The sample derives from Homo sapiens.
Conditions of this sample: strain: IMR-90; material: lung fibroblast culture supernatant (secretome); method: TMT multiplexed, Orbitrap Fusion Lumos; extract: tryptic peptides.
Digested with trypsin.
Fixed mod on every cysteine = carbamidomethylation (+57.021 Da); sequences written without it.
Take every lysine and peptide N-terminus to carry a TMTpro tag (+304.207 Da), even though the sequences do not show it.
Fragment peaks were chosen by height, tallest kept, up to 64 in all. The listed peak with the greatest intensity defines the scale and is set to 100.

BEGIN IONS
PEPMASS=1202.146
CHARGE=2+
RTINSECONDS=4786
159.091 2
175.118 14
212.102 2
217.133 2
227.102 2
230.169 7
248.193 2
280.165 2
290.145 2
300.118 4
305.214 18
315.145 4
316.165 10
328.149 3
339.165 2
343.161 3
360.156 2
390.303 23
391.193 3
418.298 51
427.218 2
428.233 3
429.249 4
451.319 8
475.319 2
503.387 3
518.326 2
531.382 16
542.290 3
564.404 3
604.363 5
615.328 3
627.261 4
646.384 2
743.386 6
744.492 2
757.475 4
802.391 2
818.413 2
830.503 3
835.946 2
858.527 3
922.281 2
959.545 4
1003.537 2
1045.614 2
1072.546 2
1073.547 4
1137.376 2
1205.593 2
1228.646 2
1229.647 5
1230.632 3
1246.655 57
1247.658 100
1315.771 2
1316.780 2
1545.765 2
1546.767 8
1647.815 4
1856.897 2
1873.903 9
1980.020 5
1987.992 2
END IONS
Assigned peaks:
175.118,y_1
290.145,y_2
391.193,y_3
818.413,y_6
1246.655,y_10
1545.765,y_13
418.298,b_1
531.382,b_2
757.475,b_4
858.527,b_5
1228.646,y_10-H2O
390.303,a_1
503.387,a_2
227.102,int PE
300.118,int PSD
315.145,int WQ
316.165,int PFA
328.149,int PET
360.156,int DPF
429.249,int PFAI
615.328,int PFAIW
627.261,int PETPSD
743.386,int PFAIWQ
159.091,immonium W
305.214,tag ion
Call: LLPETPSDPFAIWQITDR (prob. 0.99)
Chemical formula: C105[13C]7H172N24[15N]2O32
Matched intensity: 53%
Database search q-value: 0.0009
Protein: Collagen alpha-1(XII) chain (COL12A1, Q99715)
Residues: 2585-2602
Precursor neutral mass: 2402.277 Da